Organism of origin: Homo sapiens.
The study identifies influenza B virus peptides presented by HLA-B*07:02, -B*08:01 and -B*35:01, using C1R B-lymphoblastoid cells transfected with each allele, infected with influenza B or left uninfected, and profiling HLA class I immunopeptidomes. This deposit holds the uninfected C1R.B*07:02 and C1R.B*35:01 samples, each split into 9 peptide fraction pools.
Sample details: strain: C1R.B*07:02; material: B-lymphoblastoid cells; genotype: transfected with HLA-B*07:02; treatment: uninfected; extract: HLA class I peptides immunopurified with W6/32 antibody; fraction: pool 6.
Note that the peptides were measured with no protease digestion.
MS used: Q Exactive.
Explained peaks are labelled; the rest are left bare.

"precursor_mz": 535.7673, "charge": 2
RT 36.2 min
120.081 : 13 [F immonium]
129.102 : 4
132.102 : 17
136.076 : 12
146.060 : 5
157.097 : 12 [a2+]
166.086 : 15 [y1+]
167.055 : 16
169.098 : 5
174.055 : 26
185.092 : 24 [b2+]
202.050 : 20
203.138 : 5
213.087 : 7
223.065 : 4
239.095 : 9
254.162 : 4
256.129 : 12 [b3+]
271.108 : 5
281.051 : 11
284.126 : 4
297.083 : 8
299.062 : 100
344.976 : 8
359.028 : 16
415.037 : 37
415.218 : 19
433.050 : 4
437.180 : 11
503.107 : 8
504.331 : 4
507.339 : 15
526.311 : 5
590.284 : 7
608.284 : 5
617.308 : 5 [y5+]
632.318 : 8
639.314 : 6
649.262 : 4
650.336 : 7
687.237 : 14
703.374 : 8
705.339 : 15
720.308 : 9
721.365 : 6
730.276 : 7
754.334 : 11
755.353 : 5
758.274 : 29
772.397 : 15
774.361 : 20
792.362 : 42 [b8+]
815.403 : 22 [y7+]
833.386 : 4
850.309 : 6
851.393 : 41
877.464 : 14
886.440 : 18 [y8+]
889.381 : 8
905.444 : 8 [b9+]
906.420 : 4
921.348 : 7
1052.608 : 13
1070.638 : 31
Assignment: SPAPTHNSLF 99%
Modified residues: none
Molecular formula: C48H71N13O15
Theoretical neutral mass: 1069.5193 Da
Precursor mass error: +0.7 ppm
Share of listed intensity explained: 20%
Bonds covered: 5 of 9
Organism: Homo sapiens
Stretches of unproven order: S1-P2, P4-T5, H6-S8